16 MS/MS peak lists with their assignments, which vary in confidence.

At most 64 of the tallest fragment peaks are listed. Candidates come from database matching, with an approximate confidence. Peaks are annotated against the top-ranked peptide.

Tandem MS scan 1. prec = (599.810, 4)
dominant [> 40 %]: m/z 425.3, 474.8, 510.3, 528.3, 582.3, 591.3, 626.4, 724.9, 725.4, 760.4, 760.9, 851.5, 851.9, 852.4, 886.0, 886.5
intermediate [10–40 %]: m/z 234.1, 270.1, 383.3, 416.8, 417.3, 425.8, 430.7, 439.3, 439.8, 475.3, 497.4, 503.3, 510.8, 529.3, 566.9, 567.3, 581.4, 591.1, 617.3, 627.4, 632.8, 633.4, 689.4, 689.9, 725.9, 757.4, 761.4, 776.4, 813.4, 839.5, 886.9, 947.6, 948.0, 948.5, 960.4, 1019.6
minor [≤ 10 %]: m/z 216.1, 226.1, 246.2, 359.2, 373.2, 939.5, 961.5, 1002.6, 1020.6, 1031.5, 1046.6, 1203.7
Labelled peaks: 234.1 is y2 | 503.3 is y5 | 617.3 is y6 | 373.2 is y7++ | 1046.6 is y10 | 632.8 is y12++ | 689.4 is y13++ | 724.9 is y14++ | 760.4 is y15++ | 886.0 is y18++ | 591.3 is y18+++ | 270.1 is b2 | 383.3 is b3 | 497.4 is b4 | 626.4 is b5 | 439.3 is b8++ | 948.5 is b9 | 474.8 is b9++ | 1019.6 is b10 | 510.3 is b10++ | 566.9 is b11++ | 1203.7 is b12 | 948.0 is b18++ | 216.1 is y2-H2O | 1002.6 is b10-NH3 | 627.4 is b5 isotope | 1020.6 is b10 isotope
Best hit: RIINEPT(-h2o)AAALAFGEDKNPGDSK - 85%
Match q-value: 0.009

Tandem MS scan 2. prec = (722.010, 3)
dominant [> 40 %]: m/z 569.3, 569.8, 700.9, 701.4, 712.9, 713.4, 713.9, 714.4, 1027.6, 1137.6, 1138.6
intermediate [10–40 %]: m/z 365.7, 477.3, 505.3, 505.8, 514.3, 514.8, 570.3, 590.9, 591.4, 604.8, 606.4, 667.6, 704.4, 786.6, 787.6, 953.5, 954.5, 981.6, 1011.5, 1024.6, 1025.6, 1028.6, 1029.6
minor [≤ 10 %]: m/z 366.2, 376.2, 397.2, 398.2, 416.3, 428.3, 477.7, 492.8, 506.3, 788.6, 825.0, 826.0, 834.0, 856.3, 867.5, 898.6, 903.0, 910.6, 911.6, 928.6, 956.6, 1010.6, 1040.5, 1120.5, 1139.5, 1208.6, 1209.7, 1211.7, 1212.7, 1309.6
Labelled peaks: 856.3 is y6 | 953.5 is y7 | 477.3 is y7++ | 1040.5 is y8 | 1137.6 is y9 | 569.3 is y9++ | 1208.6 is y10 | 604.8 is y10++ | 1309.6 is y11 | 366.2 is b3 | 428.3 is b7++ | 956.6 is b8 | 1027.6 is b9 | 514.3 is b9++ | 1211.7 is b11 | 606.4 is b11++ | 1120.5 is y9-NH3 | 505.3 is b9-H2O++ | 928.6 is a8 | 954.5 is y7 isotope | 1028.6 is b9 isotope | 1138.6 is y9 isotope | 1209.7 is y10 isotope
Best hit: K(carb)GHYLNVTAPSPEEMYER - 20%; alternatively (carb)-KGHYLNVTAPSPEEMYER - 10%

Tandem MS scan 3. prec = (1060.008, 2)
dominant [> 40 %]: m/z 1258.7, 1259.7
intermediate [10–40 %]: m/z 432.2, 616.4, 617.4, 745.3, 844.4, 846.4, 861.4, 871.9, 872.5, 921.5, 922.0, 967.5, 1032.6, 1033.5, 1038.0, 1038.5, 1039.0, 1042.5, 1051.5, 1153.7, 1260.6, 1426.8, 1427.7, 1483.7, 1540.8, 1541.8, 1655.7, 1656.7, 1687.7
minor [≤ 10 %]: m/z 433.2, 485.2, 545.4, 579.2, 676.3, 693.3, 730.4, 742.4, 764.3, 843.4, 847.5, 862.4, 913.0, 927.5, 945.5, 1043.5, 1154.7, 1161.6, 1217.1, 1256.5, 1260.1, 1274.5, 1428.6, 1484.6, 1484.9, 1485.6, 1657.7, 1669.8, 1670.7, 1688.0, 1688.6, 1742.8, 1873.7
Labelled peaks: 432.2 is y3 | 545.4 is y4 | 616.4 is y5 | 745.3 is y6 | 846.4 is y7 | 945.5 is y8 | 1032.6 is y9 | 1161.6 is y10 | 1258.7 is y11 | 1426.8 is y13 | 1483.7 is y14 | 742.4 is y14++ | 1540.8 is y15 | 1655.7 is y16 | 1742.8 is y17 | 871.9 is y17++ | 921.5 is y18++ | 579.2 is b5 | 693.3 is b7 | 861.4 is b9 | 1687.7 is b17 | 1873.7 is b18 | 927.5 is y8-H2O | 676.3 is b7-NH3 | 843.4 is b9-H2O | 844.4 is b9-NH3 | 1256.5 is b13-NH3 | 1669.8 is b17-H2O | 433.2 is y3 isotope | 847.5 is y7 isotope | 862.4 is b9 isotope | 1033.5 is y9 isotope | 1259.7 is y11 isotope | 1427.7 is y13 isotope | 1484.6 is y14 isotope | 1541.8 is y15 isotope | 1656.7 is y16 isotope
Best hit: YNVSN(deam)GGPAPESVTEAIWAR - 98%
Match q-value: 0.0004

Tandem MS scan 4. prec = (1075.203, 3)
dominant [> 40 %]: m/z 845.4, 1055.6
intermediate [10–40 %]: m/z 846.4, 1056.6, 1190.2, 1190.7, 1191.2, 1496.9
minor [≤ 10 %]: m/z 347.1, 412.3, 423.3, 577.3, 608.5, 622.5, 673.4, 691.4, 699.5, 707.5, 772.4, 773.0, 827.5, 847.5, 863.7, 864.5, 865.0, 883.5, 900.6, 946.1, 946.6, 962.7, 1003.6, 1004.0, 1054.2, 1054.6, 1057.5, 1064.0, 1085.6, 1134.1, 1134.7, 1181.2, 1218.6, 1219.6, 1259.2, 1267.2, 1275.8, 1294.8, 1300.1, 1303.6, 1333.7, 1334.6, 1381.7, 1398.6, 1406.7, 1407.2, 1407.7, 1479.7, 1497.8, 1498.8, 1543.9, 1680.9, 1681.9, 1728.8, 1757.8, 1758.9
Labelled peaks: 845.4 is y8 | 1055.6 is y10 | 1218.6 is y11 | 1333.7 is y12 | 1543.9 is y14 | 772.4 is y14++ | 864.5 is y16++ | 1259.2 is y24++ | 1406.7 is y27++ | 412.3 is b4 | 608.5 is b6 | 707.5 is b7 | 863.7 is b9 | 962.7 is b10 | 1496.9 is b15 | 1680.9 is b17 | 946.1 is b19++ | 1003.6 is b20++ | 1190.2 is b23++ | 846.4 is y8 isotope | 1056.6 is y10 isotope | 1219.6 is y11 isotope | 1334.6 is y12 isotope | 1497.8 is b15 isotope | 1681.9 is b17 isotope
Best hit: KLGIPVVGVVDSNCDPSPIDYPIPGNDDATR - 99%
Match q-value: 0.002

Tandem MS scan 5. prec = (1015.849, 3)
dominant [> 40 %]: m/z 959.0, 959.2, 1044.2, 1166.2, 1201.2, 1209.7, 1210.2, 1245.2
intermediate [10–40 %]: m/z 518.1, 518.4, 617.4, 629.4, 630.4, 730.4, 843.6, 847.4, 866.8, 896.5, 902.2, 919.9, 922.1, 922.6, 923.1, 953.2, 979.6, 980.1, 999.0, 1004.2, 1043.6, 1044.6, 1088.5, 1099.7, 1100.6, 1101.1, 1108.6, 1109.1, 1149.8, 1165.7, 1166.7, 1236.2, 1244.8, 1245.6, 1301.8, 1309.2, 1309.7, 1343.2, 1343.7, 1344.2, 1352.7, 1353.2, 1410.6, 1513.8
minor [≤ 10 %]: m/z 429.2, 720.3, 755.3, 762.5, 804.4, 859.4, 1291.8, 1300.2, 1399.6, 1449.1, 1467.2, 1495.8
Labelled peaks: 922.1 is y18++ | 979.6 is y19++ | 1043.6 is y21++ | 1165.7 is y23++ | 1244.8 is y25++ | 1309.2 is y26++ | 959.0 is y29+++ | 629.4 is b6 | 1088.5 is b11 | 429.2 is y4-NH3 | 859.4 is b18-H2O++ | 1100.6 is b23-H2O++ | 1291.8 is b26-H2O++ | 630.4 is b6 isotope
Best hit: (carb)-EVASQASDEAGDGTTTATVLAQAIIREGIK - 30%

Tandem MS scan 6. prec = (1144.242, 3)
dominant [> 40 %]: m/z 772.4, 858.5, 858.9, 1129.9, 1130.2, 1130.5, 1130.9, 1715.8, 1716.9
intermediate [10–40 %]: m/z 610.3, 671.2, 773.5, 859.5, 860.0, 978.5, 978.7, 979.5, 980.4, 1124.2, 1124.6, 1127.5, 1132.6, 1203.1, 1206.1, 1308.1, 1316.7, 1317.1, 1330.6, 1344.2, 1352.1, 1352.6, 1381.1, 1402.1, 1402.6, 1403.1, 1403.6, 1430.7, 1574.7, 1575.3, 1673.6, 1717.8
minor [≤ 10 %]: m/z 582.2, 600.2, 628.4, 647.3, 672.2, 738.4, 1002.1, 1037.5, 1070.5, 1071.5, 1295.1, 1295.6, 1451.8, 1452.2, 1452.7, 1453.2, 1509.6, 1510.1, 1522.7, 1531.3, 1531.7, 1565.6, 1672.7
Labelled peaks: none made
Best hit: unidentified

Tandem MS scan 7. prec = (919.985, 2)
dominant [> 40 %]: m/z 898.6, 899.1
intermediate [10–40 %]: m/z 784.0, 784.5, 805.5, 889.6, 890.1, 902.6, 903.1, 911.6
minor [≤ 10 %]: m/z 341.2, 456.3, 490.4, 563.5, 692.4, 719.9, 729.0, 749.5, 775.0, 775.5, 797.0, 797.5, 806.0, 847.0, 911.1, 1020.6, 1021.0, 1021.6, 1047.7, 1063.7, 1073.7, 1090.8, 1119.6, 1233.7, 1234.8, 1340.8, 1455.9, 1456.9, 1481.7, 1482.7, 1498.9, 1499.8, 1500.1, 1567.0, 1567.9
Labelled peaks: 341.2 is y3 | 456.3 is y4 | 692.4 is y6 | 749.5 is y7 | 1020.6 is y10 | 1233.7 is y12 | 784.0 is y15++ | 1090.8 is b10 | 1498.9 is b14 | 847.0 is b16++ | 775.0 is y15-H2O++ | 911.1 is precursor-H2O++ | 1234.8 is y12 isotope | 1499.8 is b14 isotope
Best hit: (carb)-TKPHVNVGTIGHVDHGK - 75%; alternatively TK(carb)PHVNVGTIGHVDHGK - 5%

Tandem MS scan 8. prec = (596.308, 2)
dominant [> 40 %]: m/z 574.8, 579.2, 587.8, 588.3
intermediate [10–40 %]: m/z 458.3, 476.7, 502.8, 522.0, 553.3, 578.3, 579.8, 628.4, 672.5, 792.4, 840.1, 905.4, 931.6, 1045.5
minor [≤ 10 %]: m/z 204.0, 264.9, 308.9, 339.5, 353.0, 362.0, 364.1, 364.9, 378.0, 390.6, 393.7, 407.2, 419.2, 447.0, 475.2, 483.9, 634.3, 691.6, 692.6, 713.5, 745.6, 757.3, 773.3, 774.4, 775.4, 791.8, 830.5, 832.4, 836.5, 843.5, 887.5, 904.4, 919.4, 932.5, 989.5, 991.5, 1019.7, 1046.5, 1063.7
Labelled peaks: 204.0 is y2 | 362.0 is y4 | 419.2 is y5 | 634.3 is y7 | 792.4 is y9 | 905.4 is y10 | 672.5 is b6 | 773.3 is b7 | 830.5 is b8 | 931.6 is b9 | 1045.5 is b11 | 774.4 is y9-H2O | 887.5 is y10-H2O | 932.5 is b9 isotope | 1046.5 is b11 isotope
Best hit: (carb)-SRITGNTGTGGK - 85%
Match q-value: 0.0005

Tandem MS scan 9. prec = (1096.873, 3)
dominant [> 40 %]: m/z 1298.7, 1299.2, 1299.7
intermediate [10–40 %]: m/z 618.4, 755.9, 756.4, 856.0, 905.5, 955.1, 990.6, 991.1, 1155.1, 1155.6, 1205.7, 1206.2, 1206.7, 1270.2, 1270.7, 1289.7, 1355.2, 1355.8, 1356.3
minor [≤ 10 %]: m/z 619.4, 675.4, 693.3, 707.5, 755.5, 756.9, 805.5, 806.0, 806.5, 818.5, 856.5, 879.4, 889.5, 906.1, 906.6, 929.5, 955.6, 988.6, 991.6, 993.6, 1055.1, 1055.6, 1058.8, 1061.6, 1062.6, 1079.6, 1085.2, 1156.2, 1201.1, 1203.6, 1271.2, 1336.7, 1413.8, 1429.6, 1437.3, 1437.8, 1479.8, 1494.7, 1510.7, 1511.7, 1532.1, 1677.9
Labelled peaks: 1413.8 is y12 | 707.5 is y12++ | 1510.7 is y13 | 755.9 is y13++ | 805.5 is y14++ | 856.0 is y15++ | 905.5 is y16++ | 955.1 is y17++ | 990.6 is y18++ | 1055.1 is y19++ | 1155.1 is y21++ | 1205.7 is y22++ | 1270.2 is y23++ | 1298.7 is y24++ | 1355.2 is y25++ | 693.3 is b6 | 879.4 is b8 | 1079.6 is b10 | 1479.8 is b14 | 1289.7 is y24-H2O++ | 675.4 is b6-H2O | 1061.6 is b10-H2O | 929.5 is b18-H2O++ | 1062.6 is b10-H2O isotope | 1511.7 is y13 isotope
Best hit: TAEDYLGETVTEAVVTVPAYFN(deam)DAQRQATK - 35%; alternatively TAEDYLGETVTEAVVTVPAYFNDAQRQ(deam)ATK - 30%; alternatively TAEDYLGETVTEAVVTVPAYFNDAQ(deam)RQATK - 30%

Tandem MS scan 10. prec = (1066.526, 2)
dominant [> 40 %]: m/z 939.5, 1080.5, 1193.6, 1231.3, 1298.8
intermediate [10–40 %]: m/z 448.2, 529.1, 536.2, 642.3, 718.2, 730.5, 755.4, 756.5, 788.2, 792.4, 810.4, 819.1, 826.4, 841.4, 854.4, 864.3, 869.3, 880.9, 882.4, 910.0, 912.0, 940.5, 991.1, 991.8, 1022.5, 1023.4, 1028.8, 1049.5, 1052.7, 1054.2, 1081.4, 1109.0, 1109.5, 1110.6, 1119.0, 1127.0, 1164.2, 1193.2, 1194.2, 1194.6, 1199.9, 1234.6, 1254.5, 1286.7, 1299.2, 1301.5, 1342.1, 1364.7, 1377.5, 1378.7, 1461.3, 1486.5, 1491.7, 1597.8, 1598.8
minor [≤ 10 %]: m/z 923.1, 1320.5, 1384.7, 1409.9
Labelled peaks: 448.2 is y4 | 1023.4 is y9 | 1080.5 is y10 | 1193.6 is y11 | 529.1 is b4 | 642.3 is b5 | 755.4 is b6 | 826.4 is b7 | 939.5 is b8 | 1052.7 is b9 | 1109.5 is b10 | 1597.8 is b14 | 940.5 is b8 isotope | 1081.4 is y10 isotope
Best hit: (carb)-ELQDIIAILGMDELSADDK - 90%
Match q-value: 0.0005

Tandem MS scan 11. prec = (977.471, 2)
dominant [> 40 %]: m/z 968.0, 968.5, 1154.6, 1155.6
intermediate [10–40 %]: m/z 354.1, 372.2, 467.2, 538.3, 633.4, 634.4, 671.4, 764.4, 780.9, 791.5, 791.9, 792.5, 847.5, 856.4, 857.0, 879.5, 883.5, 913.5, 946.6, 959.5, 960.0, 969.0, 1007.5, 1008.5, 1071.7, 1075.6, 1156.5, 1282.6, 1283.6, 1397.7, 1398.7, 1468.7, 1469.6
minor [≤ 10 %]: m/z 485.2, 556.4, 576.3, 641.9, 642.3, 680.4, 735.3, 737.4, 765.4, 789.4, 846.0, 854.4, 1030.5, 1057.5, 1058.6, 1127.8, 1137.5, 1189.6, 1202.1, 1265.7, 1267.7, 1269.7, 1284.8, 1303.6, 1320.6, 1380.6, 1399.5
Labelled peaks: 634.4 is y6 | 765.4 is y7 | 879.5 is y8 | 1008.5 is y9 | 1155.6 is y10 | 1283.6 is y11 | 642.3 is y11++ | 1398.7 is y12 | 1469.6 is y13 | 735.3 is y13++ | 791.9 is y14++ | 856.4 is y15++ | 372.2 is b3 | 485.2 is b4 | 556.4 is b5 | 671.4 is b6 | 946.6 is b8 | 1075.6 is b9 | 1189.6 is b10 | 1320.6 is b11 | 789.4 is b14++ | 1265.7 is y11-H2O | 1380.6 is y12-H2O | 354.1 is b3-H2O | 467.2 is b4-H2O | 538.3 is b5-H2O | 1057.5 is b9-H2O | 1303.6 is b11-NH3 | 680.4 is b12-H2O++ | 968.5 is precursor-H2O++ | 1156.5 is y10 isotope | 1284.8 is y11 isotope | 1399.5 is y12 isotope
Best hit: EIELADKFENMGAQ(deam)MVK - 80%

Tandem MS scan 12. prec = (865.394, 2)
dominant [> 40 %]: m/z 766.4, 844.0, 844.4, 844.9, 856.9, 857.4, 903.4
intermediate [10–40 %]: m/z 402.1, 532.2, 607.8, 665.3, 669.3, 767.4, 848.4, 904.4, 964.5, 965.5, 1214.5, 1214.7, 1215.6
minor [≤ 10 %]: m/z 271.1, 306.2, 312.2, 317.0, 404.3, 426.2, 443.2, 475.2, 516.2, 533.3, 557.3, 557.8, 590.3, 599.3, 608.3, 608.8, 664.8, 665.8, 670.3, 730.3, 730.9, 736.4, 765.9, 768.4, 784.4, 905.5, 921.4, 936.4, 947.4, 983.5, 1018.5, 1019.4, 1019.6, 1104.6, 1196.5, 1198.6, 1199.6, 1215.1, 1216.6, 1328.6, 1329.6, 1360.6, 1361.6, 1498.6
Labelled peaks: 475.2 is y5 | 532.2 is y6 | 669.3 is y7 | 766.4 is y8 | 903.4 is y9 | 1018.5 is y10 | 1214.5 is y12 | 607.8 is y12++ | 1328.6 is y13 | 664.8 is y13++ | 730.3 is y14++ | 765.9 is y15++ | 271.1 is b3 | 402.1 is b4 | 516.2 is b5 | 964.5 is b9 | 1198.6 is b11 | 1498.6 is b15 | 443.2 is y9-H2O++ | 1196.5 is y12-H2O | 947.4 is b9-NH3 | 936.4 is a9 | 533.3 is y6 isotope | 670.3 is y7 isotope | 767.4 is y8 isotope | 904.4 is y9 isotope | 1019.4 is y10 isotope | 1199.6 is b11 isotope | 1329.6 is y13 isotope
Best hit: (carb)-GVAMNPVDHPHGGGEGR - 80%

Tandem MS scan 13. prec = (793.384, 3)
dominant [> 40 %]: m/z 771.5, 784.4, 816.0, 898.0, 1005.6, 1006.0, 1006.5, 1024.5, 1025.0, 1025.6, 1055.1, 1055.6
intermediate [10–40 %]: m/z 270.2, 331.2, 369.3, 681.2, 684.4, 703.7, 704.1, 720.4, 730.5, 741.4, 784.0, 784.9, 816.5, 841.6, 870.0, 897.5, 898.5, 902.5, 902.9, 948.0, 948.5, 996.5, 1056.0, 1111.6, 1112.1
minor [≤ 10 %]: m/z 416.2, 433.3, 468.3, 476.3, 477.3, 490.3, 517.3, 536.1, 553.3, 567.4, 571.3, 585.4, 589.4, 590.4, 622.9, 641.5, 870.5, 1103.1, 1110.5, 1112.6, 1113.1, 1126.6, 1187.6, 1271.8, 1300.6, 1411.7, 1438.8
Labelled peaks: 331.2 is y3 | 433.3 is y8++ | 622.9 is y13++ | 816.0 is y18++ | 897.5 is y19++ | 948.0 is y20++ | 1005.6 is y21++ | 1055.1 is y22++ | 703.7 is y22+++ | 1111.6 is y23++ | 741.4 is y23+++ | 270.2 is b2 | 369.3 is b3 | 585.4 is b5 | 1271.8 is b12 | 902.9 is b19++ | 1024.5 is b21++ | 996.5 is y21-H2O++ | 567.4 is b5-H2O | 730.5 is b6-H2O | 684.4 is b14-H2O++ | 720.4 is a6
Best hit: (carb)-IIVDTYGGQGSHGGGAFSGKDPSK - 80%

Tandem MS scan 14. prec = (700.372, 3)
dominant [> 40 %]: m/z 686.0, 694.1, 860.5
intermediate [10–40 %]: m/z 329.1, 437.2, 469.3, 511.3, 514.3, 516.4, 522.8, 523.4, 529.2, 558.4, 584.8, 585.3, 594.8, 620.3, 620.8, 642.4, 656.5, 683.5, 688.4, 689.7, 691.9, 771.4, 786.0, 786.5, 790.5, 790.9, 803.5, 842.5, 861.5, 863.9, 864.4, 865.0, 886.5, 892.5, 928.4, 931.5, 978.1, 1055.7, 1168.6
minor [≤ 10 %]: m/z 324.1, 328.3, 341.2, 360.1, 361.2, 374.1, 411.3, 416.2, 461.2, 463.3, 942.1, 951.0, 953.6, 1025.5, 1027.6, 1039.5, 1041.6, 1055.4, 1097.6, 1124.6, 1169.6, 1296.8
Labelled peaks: 361.2 is y3 | 656.5 is y6 | 803.5 is y7 | 860.5 is y8 | 931.5 is y9 | 522.8 is y10++ | 786.0 is y15++ | 951.0 is y18++ | 329.1 is b3 | 529.2 is b5 | 642.4 is b6 | 1055.4 is b10 | 1168.6 is b11 | 584.8 is b11++ | 620.3 is b12++ | 1296.8 is b13 | 842.5 is y8-H2O | 511.3 is b5-H2O | 861.5 is y8 isotope | 1169.6 is b11 isotope
Best hit: (carb)-GVEEALENGIIAGFPVVDVK - 85%
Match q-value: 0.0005

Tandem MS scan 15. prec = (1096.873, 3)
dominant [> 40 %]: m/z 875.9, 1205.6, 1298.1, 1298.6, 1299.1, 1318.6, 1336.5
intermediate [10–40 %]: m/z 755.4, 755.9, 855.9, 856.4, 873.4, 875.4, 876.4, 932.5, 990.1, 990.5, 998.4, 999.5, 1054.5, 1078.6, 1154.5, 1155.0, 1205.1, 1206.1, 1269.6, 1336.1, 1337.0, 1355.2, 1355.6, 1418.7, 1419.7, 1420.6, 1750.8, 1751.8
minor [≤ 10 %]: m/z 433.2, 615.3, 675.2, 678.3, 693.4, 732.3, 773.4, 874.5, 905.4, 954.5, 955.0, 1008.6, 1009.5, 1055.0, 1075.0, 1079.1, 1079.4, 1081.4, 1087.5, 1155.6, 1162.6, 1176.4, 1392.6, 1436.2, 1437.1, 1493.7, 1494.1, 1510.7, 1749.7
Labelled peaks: 1510.7 is y13 | 755.9 is y13++ | 855.9 is y15++ | 905.4 is y16++ | 955.0 is y17++ | 990.5 is y18++ | 1055.0 is y19++ | 1155.0 is y21++ | 1205.6 is y22++ | 1298.6 is y24++ | 1355.2 is y25++ | 1437.1 is y26++ | 1494.1 is y27++ | 693.4 is b6 | 1493.7 is y13-NH3 | 675.2 is b6-H2O | 732.3 is b7-H2O
Best hit: TAEDYLGETVTEAVVTVPAYFN(deam)DAQRQATK - 55%; alternatively TAEDYLGETVTEAVVTVPAYFNDAQRQATK picked at isotope +1 - 10%; alternatively TAEDYLGETVTEAVVTVPAYFNDAQRQ(deam)ATK - 10%; alternatively TAEDYLGETVTEAVVTVPAYFNDAQ(deam)RQATK - 10%

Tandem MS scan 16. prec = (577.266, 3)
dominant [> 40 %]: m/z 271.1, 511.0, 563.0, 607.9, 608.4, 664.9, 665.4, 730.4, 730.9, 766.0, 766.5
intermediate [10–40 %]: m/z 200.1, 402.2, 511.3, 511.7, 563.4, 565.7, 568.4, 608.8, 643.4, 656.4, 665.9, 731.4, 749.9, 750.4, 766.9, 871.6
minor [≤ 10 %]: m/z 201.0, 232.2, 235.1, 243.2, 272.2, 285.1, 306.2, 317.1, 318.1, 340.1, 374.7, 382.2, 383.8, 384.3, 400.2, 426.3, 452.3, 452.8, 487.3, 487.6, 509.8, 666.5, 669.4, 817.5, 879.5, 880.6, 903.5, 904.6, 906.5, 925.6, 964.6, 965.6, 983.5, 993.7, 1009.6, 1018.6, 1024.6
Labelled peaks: 232.2 is y2 | 669.4 is y7 | 383.8 is y8++ | 903.5 is y9 | 452.3 is y9++ | 1018.6 is y10 | 509.8 is y10++ | 607.9 is y12++ | 664.9 is y13++ | 730.4 is y14++ | 487.6 is y14+++ | 766.0 is y15++ | 511.0 is y15+++ | 200.1 is b2 | 271.1 is b3 | 402.2 is b4 | 964.6 is b9 | 749.9 is b15++ | 243.2 is a3 | 904.6 is y9 isotope
Best hit: (carb)-GVAMNPVDHPHGGGEGR - 85%
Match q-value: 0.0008

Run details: The sample was prepared from Acidithiobacillus caldus. Protease used: trypsin. The mass spectrometer used for acquisition was LTQ Orbitrap Elite. MS2 resolution: low (0.5 m/z tolerance).